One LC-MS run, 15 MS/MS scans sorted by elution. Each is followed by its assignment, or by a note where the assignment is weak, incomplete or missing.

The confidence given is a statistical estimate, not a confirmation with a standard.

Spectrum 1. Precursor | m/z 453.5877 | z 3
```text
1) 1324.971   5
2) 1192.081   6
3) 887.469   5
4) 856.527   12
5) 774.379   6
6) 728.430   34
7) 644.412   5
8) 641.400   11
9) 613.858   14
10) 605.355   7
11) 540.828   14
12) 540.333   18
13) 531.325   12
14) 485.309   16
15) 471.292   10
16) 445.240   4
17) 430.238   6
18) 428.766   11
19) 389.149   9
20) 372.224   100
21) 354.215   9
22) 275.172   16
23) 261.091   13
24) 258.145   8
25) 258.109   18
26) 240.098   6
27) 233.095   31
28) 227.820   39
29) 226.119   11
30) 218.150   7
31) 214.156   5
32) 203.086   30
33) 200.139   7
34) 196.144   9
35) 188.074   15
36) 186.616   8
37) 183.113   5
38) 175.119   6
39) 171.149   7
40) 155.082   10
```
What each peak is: 218.150: y2 +AK; 275.172: y3 +G; 372.224: y4 +P; 186.616: y4^2+; 471.292: y5 +V; 641.400: y7 +GL; 728.430: y8 +S; 856.527: y9 +K; 428.766: y9^2+; 485.309: y10^2+ +I; 613.858: y12^2+ +EQ; 261.091: b2 +ME; 389.149: b3 +Q; 774.379: b7; 887.469: b8 +L; 200.139: y2-18; 258.145: y3-17; 354.215: y4-18; 540.333: y11-18^2+; 540.828: y11-17^2+; 233.095: a2; 155.082: internal PG; 226.119: internal PGA; 240.098: internal EQ-18; 258.109: internal EQ
Top candidate: MEQIKSGLVPGAK via the M+1 peak
Estimated confidence: 0.99
Monoisotopic mass: 1356.7435 Da
Neutral mass: 1357.741 Da (M+1 peak)

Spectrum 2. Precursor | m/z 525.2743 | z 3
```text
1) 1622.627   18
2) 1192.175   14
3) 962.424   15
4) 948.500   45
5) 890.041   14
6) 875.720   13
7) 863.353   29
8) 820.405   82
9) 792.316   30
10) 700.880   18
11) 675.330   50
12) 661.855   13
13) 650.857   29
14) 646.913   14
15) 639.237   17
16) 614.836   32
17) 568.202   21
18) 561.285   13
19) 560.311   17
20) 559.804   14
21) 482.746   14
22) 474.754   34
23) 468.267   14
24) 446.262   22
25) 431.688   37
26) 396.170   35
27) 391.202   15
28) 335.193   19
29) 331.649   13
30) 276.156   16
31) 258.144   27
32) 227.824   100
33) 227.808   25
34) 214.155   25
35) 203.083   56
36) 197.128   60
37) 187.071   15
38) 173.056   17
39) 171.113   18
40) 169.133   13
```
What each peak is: 276.156: y2 +EK; 446.262: y4 +AV; 561.285: y5 +D; 675.330: y6 +N; 614.836: y11^2+; 700.880: y13^2+ +TA; 173.056: b2 +GD; 258.144: y2-18; 391.202: b8-18^2+
Top candidate: GDTALRNAVNDAVEK via the M+1 peak
Estimated confidence: 0.90
Monoisotopic mass: 1571.7903 Da
Neutral mass: 1572.801 Da (M+1 peak)

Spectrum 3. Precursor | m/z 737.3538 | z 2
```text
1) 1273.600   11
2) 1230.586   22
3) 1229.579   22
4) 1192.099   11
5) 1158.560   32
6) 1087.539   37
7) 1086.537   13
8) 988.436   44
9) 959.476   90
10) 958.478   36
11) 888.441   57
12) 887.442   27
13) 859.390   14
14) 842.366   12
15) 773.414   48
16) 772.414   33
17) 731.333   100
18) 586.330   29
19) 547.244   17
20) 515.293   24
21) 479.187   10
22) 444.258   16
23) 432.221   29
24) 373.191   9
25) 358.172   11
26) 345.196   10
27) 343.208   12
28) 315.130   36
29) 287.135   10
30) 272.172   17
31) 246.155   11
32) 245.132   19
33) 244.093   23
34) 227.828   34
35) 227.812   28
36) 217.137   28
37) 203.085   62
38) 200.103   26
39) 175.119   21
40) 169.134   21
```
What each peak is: 175.119: y1 +R; 272.172: y2 +P; 343.208: y3 +A; 444.258: y4 +T; 515.293: y5 +A; 586.330: y6 +A; 772.414: y7 +W; 887.442: y8 +D; 958.478: y9 +A; 1086.537: y10 +Q; 200.103: b3 +AAG; 315.130: b4 +D; 287.135: a4; 244.093: internal AGD; 773.414: y7 M+1; 888.441: y8 M+1; 959.476: y9 M+1; 1087.539: y10 M+1
Top candidate: AAGDAQADWAATAPR via the M+2 peak
Estimated confidence: 0.99
Monoisotopic mass: 1470.6852 Da
Neutral mass: 1472.693 Da (M+2 peak)

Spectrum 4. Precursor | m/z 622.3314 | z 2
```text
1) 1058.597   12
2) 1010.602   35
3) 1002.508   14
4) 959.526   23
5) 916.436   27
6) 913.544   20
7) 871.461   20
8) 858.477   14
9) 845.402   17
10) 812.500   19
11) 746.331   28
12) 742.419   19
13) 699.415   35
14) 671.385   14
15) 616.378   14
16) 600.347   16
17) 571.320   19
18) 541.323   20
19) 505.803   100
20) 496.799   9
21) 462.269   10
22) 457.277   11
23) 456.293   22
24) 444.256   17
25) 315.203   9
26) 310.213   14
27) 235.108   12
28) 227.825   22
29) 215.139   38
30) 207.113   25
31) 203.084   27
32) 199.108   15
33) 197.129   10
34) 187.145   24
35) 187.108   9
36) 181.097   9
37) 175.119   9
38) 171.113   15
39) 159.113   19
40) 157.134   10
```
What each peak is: 315.203: y3 +PAK; 746.331: y7; 845.402: y8 +V; 916.436: y9 +A; 215.139: b2 +LT; 197.129: b2-18; 310.213: b3-18; 187.145: a2
Top candidate: LTIAVNN(deam)DSPAK
Estimated confidence: 0.45
Alternative assignments: LTIAVN(deam)NDSPAK (prob. 0.45)
The site of the modification is ambiguous.
Neutral mass: 1242.648 Da

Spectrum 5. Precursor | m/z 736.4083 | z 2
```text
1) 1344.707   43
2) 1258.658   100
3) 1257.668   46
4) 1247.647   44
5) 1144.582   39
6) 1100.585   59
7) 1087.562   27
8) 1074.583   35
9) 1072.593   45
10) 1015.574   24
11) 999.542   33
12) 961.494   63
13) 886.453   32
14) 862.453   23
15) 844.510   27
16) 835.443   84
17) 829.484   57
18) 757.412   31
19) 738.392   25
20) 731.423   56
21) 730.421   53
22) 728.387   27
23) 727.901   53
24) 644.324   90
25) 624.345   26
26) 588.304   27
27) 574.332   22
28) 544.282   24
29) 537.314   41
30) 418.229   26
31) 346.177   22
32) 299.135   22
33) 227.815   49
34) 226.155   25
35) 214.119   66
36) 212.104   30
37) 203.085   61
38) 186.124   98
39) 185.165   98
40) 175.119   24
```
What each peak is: 175.119: y1 +R; 574.332: y5; 730.421: y7 +GV; 1257.668: y13; 185.165: a2; 731.423: y7 M+1
Top candidate: VIGEGGNLGVTQLGR via the M+2 peak
Estimated confidence: 0.80
Neutral mass: 1470.802 Da (M+2 peak)

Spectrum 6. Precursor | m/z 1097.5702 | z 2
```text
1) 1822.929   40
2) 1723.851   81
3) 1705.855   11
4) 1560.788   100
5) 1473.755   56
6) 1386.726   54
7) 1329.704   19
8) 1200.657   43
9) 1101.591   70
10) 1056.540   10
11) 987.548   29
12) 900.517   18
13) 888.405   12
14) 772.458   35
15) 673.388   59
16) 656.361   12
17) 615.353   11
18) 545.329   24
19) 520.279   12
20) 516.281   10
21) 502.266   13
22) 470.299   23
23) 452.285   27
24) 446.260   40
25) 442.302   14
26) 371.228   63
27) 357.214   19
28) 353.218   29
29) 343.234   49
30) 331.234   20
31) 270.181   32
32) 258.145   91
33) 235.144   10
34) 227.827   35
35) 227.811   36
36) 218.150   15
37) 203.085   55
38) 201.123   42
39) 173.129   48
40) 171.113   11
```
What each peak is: 218.150: y2 +AK; 331.234: y3 +L; 446.260: y4 +D; 545.329: y5 +V; 673.388: y6 +Q; 772.458: y7 +V; 900.517: y8 +Q; 987.548: y9 +S; 1101.591: y10 +N; 1200.657: y11 +V; 1329.704: y12 +E; 1386.726: y13 +G; 1473.755: y14 +S; 1560.788: y15 +S; 1723.851: y16 +Y; 1822.929: y17 +V; 201.123: b2 +TV; 258.145: b3 +G; 371.228: b4 +I; 470.299: b5 +V; 656.361: y6-17; 1705.855: y16-18; 353.218: b4-18; 452.285: b5-18; 615.353: b6-18; 173.129: a2; 343.234: a4; 442.302: a5; 171.113: internal GI; 270.181: internal VGI
Top candidate: TVGIVYSSGEVNSQVQVDLAK via the M+1 peak
Estimated confidence: 0.99
Monoisotopic mass: 2192.1325 Da
Neutral mass: 2193.126 Da (M+1 peak)

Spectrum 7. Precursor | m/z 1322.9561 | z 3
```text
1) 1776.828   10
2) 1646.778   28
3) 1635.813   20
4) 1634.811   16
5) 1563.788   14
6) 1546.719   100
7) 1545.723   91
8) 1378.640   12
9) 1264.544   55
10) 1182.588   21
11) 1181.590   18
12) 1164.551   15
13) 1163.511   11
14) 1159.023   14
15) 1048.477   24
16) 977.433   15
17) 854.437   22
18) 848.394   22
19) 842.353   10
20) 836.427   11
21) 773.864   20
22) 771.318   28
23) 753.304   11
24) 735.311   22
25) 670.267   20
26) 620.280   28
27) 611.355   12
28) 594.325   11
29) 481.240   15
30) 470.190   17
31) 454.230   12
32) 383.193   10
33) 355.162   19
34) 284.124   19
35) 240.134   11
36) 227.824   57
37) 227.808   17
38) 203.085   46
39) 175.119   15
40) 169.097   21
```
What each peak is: 175.119: y1 +R; 620.280: y5; 735.311: y6 +D; 848.394: y7 +L; 977.433: y8 +E; 1048.477: y9 +A; 1163.511: y10 +D; 1264.544: y11 +T; 1545.723: y14 +PAI; 1646.778: y15 +T; 611.355: b6; 854.437: b8 +EN; 1181.590: b11 +PET; 1563.788: b15; 1634.811: b16 +A; 481.240: b5-17; 594.325: b6-17; 836.427: b8-18; 1164.551: b11-17; 1546.719: b15-17; 169.097: internal PA; 203.085: internal AM; 284.124: internal PAD; 383.193: internal PADV; 454.230: internal IENP; 470.190: internal ENPE; 1182.588: b11 M+1; 1635.813: b16 M+1
Top candidate: QAIGQIENPETPADVAP(ox)AADDAETPAITDAELDAMNER via the M+1 peak
Estimated confidence: 0.85
Monoisotopic mass: 3964.8120 Da
Neutral mass: 3965.846 Da (M+1 peak)

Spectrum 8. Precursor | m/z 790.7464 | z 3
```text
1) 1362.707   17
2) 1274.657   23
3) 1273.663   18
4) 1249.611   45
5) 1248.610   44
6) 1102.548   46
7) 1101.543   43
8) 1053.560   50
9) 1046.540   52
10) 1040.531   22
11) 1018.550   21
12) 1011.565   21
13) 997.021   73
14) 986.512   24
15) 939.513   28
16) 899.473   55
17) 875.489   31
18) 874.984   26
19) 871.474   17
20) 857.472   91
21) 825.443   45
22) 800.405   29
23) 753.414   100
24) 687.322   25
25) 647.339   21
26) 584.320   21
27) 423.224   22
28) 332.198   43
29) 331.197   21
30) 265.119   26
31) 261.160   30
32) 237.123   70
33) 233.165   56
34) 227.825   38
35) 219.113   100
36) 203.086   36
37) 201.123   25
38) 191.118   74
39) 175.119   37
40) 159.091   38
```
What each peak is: 331.197: y3 +PSK; 753.414: y7; 1040.531: y10 +SAE; 687.322: b5; 800.405: b6 +I; 899.473: b7 +V; 1046.540: b8 +F; 871.474: a7; 1018.550: a8; 423.224: internal EPPV; 159.091: Imm-W
Top candidate: RTDQWIVFPWSAEPPVEPSK via the M+1 peak
Estimated confidence: 0.90
Monoisotopic mass: 2368.1852 Da
Neutral mass: 2369.217 Da (M+1 peak)

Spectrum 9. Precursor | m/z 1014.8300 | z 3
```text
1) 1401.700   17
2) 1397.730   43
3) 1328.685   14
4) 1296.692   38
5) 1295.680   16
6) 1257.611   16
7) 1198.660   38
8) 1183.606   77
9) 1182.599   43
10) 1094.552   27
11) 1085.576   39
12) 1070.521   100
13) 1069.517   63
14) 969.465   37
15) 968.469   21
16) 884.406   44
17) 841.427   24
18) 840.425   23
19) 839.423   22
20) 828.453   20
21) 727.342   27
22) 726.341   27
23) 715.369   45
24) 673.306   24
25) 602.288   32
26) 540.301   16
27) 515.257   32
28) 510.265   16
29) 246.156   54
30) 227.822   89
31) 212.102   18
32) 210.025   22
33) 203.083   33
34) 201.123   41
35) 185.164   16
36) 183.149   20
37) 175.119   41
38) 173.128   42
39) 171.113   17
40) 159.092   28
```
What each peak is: 175.119: y1 +R; 246.156: y2 +A; 515.257: y5 +GPD; 602.288: y6 +S; 715.369: y7 +L; 828.453: y8 +I; 1085.576: y10 +AW; 1198.660: y11 +I; 203.083: b2 +AM; 673.306: b7; 884.406: b9 +PN; 1094.552: b11 +PI; 1257.611: b12 +Y; 173.128: internal LS-28; 201.123: internal LS; 212.102: internal PN; 159.092: Imm-W
Top candidate: AMRGEGAPNPIYEGEDGVIAWILSGPDAR via the M+1 peak
Estimated confidence: 0.90
Monoisotopic mass: 3040.4713 Da
Neutral mass: 3041.468 Da (M+1 peak)

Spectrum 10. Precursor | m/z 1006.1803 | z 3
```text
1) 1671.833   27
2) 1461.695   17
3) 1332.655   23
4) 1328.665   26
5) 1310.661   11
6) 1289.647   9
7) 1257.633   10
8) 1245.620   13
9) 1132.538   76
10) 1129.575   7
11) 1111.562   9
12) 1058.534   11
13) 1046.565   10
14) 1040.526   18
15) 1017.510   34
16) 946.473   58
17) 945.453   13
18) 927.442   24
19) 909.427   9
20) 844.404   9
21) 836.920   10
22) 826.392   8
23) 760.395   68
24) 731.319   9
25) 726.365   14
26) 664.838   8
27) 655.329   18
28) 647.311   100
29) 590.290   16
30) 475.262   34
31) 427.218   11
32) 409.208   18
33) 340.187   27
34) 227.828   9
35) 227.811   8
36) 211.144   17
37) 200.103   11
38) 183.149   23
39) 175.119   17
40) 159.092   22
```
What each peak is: 175.119: y1 +R; 475.262: y5; 590.290: y6 +D; 647.311: y7 +G; 760.395: y8 +I; 946.473: y9 +W; 1017.510: y10 +A; 1132.538: y11 +D; 1245.620: y12 +I; 1332.655: y13 +S; 1461.695: y14 +E; 1671.833: y16 +PI; 183.149: internal PI-28; 200.103: internal AQ; 211.144: internal PI; 340.187: internal PIE; 427.218: internal PIES; 655.329: internal PIESID; 159.092: Imm-W
Top candidate: LTAEGTGDLTIAQAPIESIDAWIGDSAAAR via the M+3 peak
Estimated confidence: 0.90
Monoisotopic mass: 3012.5040 Da
Neutral mass: 3015.519 Da (M+3 peak)

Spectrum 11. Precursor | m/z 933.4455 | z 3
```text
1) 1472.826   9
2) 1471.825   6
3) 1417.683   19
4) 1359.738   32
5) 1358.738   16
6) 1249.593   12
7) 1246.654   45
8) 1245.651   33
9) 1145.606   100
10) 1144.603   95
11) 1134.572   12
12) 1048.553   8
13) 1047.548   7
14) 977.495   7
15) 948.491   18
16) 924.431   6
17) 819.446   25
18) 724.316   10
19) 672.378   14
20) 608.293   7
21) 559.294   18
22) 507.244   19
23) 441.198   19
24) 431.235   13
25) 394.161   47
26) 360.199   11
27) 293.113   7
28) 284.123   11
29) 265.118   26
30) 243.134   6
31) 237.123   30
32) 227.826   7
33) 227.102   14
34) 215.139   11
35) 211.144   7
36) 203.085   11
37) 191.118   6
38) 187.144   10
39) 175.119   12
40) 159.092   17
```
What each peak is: 175.119: y1 +R; 360.199: y3 +GQ; 431.235: y4 +A; 559.294: y5 +Q; 672.378: y6 +I; 819.446: y7 +F; 948.491: y8 +E; 1134.572: y9 +W; 1249.593: y10 +D; 1417.683: y12 +PA; 191.118: a2; 284.123: internal DPA; 441.198: internal PEVD; 159.092: Imm-W
Top candidate: FAAM(ox)NEFIPEVDPADWEFIQAGQR via the M+1 peak
Estimated confidence: 0.75
Alternative assignments: FAAMNEFIP(ox)EVDPADWEFIQAGQR via the M+1 peak (prob. 0.10); FAAM(ox)N(deam)EFIPEVDPADWEFIQAGQR (prob. 0.05)
Neutral mass: 2797.315 Da (M+1 peak)

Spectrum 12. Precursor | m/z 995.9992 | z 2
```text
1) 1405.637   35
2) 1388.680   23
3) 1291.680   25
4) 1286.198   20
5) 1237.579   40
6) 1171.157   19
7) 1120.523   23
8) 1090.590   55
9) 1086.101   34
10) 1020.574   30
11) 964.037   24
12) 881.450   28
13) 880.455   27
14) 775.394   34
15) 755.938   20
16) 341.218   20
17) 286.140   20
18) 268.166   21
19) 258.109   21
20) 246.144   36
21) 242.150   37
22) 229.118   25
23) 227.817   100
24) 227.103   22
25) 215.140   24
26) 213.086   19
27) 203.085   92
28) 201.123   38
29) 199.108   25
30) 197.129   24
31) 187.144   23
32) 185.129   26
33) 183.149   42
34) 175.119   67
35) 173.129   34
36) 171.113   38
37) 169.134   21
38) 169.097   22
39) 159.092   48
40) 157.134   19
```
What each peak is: 246.144: y2 +VQ; 171.113: b2 +IG; 775.394: b8; 1120.523: b11 +SEE; 1405.637: b14 +LGD; 229.118: y2-17
Top candidate: IGEAFSGISEELGDVGLAVQ
Estimated confidence: 0.75
Neutral mass: 1989.984 Da

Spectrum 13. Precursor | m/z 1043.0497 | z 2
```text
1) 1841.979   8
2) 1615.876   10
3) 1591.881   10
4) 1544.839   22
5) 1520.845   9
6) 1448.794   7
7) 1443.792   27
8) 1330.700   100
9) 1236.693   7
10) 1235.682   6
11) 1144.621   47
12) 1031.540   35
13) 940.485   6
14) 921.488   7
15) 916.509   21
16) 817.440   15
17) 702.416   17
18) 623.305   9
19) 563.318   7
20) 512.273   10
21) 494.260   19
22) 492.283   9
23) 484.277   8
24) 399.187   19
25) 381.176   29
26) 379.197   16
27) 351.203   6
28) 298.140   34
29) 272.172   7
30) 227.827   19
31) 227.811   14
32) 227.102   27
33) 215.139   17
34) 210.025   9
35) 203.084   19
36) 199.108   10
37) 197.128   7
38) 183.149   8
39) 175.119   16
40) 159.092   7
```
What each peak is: 175.119: y1 +R; 702.416: y6; 817.440: y7 +D; 916.509: y8 +V; 1031.540: y9 +D; 1144.621: y10 +L; 1330.700: y11 +W; 1443.792: y12 +I; 1544.839: y13 +T; 1615.876: y14 +A; 1841.979: y16 +PE; 921.488: y16^2+; 940.485: b8; 623.305: b6-18; 215.139: a2; 199.108: internal PE-28; 227.102: internal PE; 298.140: internal PEA; 399.187: internal PEAT; 512.273: internal PEATI; 159.092: Imm-W
Top candidate: EIPEATIWLDVDATELLR via the M+1 peak
Estimated confidence: 0.99
Monoisotopic mass: 2083.0837 Da
Neutral mass: 2084.085 Da (M+1 peak)

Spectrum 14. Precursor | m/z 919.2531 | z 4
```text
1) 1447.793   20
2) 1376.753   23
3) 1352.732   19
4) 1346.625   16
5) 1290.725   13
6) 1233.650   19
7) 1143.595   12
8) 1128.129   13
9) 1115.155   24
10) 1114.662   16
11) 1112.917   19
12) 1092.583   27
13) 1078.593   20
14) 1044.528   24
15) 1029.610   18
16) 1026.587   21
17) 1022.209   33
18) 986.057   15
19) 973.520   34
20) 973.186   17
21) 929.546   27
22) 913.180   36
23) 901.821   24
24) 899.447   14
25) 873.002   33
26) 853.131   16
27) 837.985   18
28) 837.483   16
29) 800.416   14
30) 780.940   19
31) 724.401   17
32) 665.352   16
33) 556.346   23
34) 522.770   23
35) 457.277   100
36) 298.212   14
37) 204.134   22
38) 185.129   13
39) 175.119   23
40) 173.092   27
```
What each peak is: 204.134: y2 +GK; 457.277: y5 +PGV; 556.346: y6 +V; 800.416: y8 +ED; 1026.587: y10 +LL; 1376.753: y14; 1447.793: y15 +A; 724.401: y15^2+; 780.940: y16^2+ +L; 837.483: y17^2+ +L; 873.002: y18^2+ +A; 929.546: y19^2+ +I; 1029.610: y21^2+ +SL; 1114.662: y23^2+ +GL; 173.092: b2 +TA; 1346.625: b13; 185.129: internal IA; 298.212: internal LIA; 837.985: y17^2+ M+1; 1115.155: y23^2+ M+1
Top candidate: TAMNSVLEGKDEAVGLSLIALLAGGHVLLEDVPGVGK via the M+1 peak
Estimated confidence: 0.90
Monoisotopic mass: 3671.9808 Da
Neutral mass: 3672.983 Da (M+1 peak)

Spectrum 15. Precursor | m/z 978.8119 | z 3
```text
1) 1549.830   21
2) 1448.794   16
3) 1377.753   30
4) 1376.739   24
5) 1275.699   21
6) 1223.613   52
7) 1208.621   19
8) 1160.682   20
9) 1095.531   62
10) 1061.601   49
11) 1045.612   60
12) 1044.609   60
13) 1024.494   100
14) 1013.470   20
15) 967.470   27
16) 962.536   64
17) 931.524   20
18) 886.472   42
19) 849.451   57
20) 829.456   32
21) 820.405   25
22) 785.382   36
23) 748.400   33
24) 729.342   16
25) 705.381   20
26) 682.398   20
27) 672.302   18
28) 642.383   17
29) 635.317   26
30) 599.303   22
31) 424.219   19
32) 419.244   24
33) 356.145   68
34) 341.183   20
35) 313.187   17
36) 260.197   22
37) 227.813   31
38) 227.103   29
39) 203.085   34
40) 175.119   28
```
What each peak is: 260.197: y2 +LK; 705.381: y7; 820.405: y8 +D; 967.470: y9 +F; 1024.494: y10 +G; 1095.531: y11 +A; 1208.621: y12 +L; 599.303: b6; 785.382: b7 +W; 1013.470: b9 +PM; 1223.613: b11 +PI; 356.145: internal PEE
Top candidate: IAGEDIWPMPIPEEM(ox)LAGFDSTAADLK via the M+1 peak
Estimated confidence: 0.50
Alternative assignments: LAGEDIWPM(ox)PIPEEMLAGFDSTAADLK via the M+1 peak (prob. 0.35)
Neutral mass: 2933.414 Da (M+1 peak)

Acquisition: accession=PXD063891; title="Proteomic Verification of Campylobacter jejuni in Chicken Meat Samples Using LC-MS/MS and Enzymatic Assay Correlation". Sample details: material: bacterial colonies isolated from retail chicken meat; medium: selective agar, microaerobic, 37 °C; extract: whole-cell lysate, in-gel trypsin digest. For digestion, trypsin was used. Acquired on Orbitrap Exploris 240.